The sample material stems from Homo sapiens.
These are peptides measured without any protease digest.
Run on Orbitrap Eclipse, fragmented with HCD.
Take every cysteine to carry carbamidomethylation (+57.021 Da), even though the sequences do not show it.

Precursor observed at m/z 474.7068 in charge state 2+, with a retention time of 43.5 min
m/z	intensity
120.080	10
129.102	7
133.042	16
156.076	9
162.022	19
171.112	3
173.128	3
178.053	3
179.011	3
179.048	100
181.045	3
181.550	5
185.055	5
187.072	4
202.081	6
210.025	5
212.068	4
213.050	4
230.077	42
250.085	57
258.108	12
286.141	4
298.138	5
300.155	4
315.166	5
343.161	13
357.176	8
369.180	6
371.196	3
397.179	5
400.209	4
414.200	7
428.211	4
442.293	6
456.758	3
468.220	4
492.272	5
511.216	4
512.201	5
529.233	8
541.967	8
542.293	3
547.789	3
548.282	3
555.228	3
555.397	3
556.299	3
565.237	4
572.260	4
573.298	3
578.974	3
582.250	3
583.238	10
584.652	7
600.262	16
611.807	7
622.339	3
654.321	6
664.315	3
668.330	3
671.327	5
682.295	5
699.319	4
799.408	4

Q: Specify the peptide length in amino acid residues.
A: 9 amino acid residues.

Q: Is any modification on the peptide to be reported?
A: None.

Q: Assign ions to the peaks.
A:
y1+ +C 179.05
y2+ +A 250.09
b2+ +DN 230.08
b3+ +I 343.16
b4+ +A 414.20
b5+ +D 529.23
b6+ +A 600.26
b7+ +V 699.32
b2-H2O+ 212.07
b2-NH3+ 213.05
b5-H2O+ 511.22
b5-NH3+ 512.20
b6-H2O+ 582.25
b6-NH3+ 583.24
b7-NH3+ 682.30
a2+ 202.08
a3+ 315.17
internal AV 171.11
internal AD 187.07
internal ADA 258.11
internal DAV 286.14
internal IAD 300.16
internal ADAV 357.18
Imm-C(cam) 133.04

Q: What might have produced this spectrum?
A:
1. DNIADAVAC	0.99

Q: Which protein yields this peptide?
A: Lysozyme C (LYZ, P61626), residues 105 to 113.

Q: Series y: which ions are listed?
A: y1 and y2.

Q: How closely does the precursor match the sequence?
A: The deviation from the calculated m/z of 474.7082 is -2.9 ppm.

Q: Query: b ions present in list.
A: b2, b3, b4, b5, b6 and b7.